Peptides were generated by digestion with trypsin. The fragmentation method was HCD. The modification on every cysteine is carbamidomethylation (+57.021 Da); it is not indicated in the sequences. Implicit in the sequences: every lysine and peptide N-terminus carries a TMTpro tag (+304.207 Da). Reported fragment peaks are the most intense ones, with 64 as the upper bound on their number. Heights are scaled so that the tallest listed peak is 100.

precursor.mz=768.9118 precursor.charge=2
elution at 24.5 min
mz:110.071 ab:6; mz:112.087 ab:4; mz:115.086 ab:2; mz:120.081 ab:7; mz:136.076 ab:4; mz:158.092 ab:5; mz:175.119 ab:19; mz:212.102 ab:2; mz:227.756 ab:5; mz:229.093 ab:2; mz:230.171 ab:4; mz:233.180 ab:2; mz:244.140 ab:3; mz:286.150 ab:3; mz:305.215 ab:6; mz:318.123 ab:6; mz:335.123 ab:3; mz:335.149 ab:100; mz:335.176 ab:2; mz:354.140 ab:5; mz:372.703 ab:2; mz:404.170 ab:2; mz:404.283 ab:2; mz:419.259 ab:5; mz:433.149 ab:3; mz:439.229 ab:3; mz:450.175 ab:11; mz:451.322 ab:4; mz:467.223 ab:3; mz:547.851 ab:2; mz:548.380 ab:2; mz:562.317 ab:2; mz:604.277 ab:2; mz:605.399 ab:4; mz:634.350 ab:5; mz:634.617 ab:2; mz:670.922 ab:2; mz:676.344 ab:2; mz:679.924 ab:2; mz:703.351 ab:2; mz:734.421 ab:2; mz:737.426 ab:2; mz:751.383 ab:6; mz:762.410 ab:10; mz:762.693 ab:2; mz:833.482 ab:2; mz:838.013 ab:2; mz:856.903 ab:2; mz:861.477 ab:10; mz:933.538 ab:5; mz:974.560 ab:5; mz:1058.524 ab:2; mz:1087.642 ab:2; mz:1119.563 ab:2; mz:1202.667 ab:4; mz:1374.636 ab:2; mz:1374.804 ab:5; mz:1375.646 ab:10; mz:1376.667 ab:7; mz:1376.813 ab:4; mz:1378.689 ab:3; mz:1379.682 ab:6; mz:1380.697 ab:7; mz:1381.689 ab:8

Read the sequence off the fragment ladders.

The precursor appears at m/z 768.9118 with charge 2+; its neutral mass is 1535.809 Da.

y series read C-terminus first; origin at water plus a proton (19.018):
y1 175.119: +156.101 = R
y2 335.149: +160.030 = C(+57.02)
y3 450.175: +115.026 = maybe D
y5 676.344: +226.169 = maybe L/I + L/I
Last y -> MH+ (whole peptide): 860.47 = an unread stretch

From a start of one proton (1.007), the b ions read from the N-terminal end:
b1 419.259: +418.252 = N with the terminal +304.21
b3 634.350: +215.091 = possibly N + T, or Q + S (order not shown)
b4 762.410: +128.060 = Q
b5 861.477: +99.067 = V
b6 974.560: +113.083 = L/I
b7 1087.642: +113.082 = L/I
b8 1202.667: +115.025 = maybe D
From the end of the b ladder to the whole peptide (MH+, less water): 316.14 = possibly C(+57.02) + R (order not shown)

Together the steps give N[215.091 Da]QVLL[115.025 Da]CR, with each open stretch written as its mass. L stands for leucine or isoleucine, which have the same mass.

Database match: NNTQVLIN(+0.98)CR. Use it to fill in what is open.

- NT: calculated 215.091, observed 215.091
- N(+0.98): calculated 115.027, observed 115.025
Peptide mass: 1535.805 Da (calculated).

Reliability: 99%
Peak annotations: immonium R-NH3 (112.087); y1-NH3 (158.092); y1 (175.119); cleaved tag (305.215); y2-NH3 (318.123); y2 (335.149); b1 (419.259); y3-NH3 (433.149); y3 (450.175); b3 (634.350); y5 (676.344); b4 (762.410); a5 (833.482); b5 (861.477); b6 (974.560); b7 (1087.642); b8 (1202.667)